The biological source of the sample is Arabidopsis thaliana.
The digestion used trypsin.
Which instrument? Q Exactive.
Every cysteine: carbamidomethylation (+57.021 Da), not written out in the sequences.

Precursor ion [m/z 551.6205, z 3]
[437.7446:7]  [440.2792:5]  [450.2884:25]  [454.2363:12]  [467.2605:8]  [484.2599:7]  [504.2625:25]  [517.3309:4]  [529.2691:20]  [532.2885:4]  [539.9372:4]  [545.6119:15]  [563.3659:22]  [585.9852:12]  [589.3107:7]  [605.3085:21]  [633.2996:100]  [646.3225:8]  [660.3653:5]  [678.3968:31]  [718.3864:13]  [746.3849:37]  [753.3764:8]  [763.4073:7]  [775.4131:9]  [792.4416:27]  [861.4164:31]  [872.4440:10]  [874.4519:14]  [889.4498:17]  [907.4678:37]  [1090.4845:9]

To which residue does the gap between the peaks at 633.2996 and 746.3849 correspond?
The residue mass of leucine or isoleucine (L/I) is 113.0841, which matches the gap of 113.0853.

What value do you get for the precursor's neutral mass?
1651.840 Da. Working: subtract the proton mass 1.00728 from the m/z, then multiply by 3.

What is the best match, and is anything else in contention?
ARFEELN[Deamidated]NDLFRK - very strong

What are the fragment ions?
450.2884: y3, 563.3659: y4, 678.3968: y5, 792.4416: y6, 907.4678: y7, 454.2363: y7++, 504.2625: b4, 633.2996: b5, 746.3849: b6, 861.4164: b7, 1090.4845: b9, 775.4131: y6-NH3, 889.4498: y7-H2O, 605.3085: a5, 545.6119: prec-H2O+++, 532.2885: int(DLFR)

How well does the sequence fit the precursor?
The m/z should be 551.6179 in theory, so the error is +4.7 ppm.